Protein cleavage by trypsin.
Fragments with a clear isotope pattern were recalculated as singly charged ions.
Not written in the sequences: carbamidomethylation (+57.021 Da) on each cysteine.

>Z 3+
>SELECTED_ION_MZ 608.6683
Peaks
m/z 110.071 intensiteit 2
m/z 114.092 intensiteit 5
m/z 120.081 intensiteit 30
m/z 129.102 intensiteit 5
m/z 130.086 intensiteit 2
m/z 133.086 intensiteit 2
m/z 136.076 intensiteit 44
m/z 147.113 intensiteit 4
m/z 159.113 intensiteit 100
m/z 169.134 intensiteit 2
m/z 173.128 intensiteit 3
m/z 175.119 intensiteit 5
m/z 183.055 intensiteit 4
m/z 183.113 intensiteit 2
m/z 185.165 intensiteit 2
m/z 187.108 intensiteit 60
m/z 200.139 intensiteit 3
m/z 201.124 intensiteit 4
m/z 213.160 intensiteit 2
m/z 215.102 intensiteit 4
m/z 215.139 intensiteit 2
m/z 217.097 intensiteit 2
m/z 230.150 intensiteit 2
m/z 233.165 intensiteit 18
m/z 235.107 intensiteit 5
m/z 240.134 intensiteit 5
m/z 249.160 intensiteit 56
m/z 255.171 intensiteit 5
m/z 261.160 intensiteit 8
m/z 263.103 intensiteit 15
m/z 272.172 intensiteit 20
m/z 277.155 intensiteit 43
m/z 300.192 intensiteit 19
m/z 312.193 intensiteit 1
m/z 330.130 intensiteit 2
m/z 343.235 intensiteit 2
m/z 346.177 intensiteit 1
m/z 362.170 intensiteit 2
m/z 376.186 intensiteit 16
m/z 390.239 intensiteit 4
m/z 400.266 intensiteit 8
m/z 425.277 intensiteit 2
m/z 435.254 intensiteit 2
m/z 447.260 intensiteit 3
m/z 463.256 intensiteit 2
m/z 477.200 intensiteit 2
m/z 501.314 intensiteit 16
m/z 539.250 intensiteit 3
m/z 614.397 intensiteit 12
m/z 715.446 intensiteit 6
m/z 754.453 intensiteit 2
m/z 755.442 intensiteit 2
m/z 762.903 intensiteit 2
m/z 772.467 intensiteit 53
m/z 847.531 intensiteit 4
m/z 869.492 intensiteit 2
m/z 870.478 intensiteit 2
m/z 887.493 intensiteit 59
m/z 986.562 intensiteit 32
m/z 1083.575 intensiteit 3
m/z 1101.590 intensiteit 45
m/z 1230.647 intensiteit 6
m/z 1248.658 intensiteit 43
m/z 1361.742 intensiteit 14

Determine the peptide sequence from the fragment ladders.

The precursor, m/z 608.6683 with charge state 3+, has neutral mass 1822.983 Da.

y ladder (C-terminus first), start = water + proton (19.018):
y1 175.119: +156.101 = R
y2 272.172: +97.053 = P
y3 400.266: +128.094 = K
y4 501.314: +101.048 = T
y5 614.397: +113.083 = L/I
y6 715.446: +101.049 = T
y7 772.467: +57.021 = G
y8 887.493: +115.026 = D
y9 986.562: +99.069 = V
y10 1101.590: +115.028 = D
y11 1248.658: +147.068 = F
y12 1361.742: +113.084 = L/I
Mass difference, last y ion to MH+: 462.25 = a gap that this step does not resolve

b ions in order from the N-terminus, measured from a proton (1.007):
b2 187.108: +186.101 = tentatively S + V, order unknown
b3 300.192: +113.084 = L/I
b4 463.256: +163.064 = Y

These steps get as far as <186.101>LYLFDVDGTLTKPR, leaving the gaps open. Each L may be isoleucine.

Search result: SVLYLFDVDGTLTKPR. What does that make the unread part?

186.101 Da is SV, whose residues add up to 186.100.
Total: 1822.983 Da calculated, 1822.983 Da from the precursor.

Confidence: 0.99
Assigned peaks: 175.119 is y1; 272.172 is y2; 400.266 is y3; 501.314 is y4; 614.397 is y5; 715.446 is y6; 772.467 is y7; 887.493 is y8; 986.562 is y9; 1101.590 is y10; 1248.658 is y11; 1361.742 is y12; 762.903 is y13++; 187.108 is b2; 300.192 is b3; 463.256 is b4; 754.453 is y7-H2O; 755.442 is y7-NH3; 869.492 is y8-H2O; 1083.575 is y10-H2O; 1230.647 is y11-H2O; 159.113 is a2; 185.165 is internal VL-CO; 213.160 is internal VL; 215.102 is internal DV; 215.139 is internal TL; 230.150 is internal TK; 233.165 is internal LF-CO; 235.107 is internal FD-CO; 249.160 is internal LY-CO; 261.160 is internal LF; 263.103 is internal FD; 277.155 is internal LY; 330.130 is internal DVD; 343.235 is internal LTK; 362.170 is internal FDV; 376.186 is internal LFD; 390.239 is internal LYL; 477.200 is internal FDVD; 539.250 is internal YLFD; 120.081 is imm(F); 136.076 is imm(Y)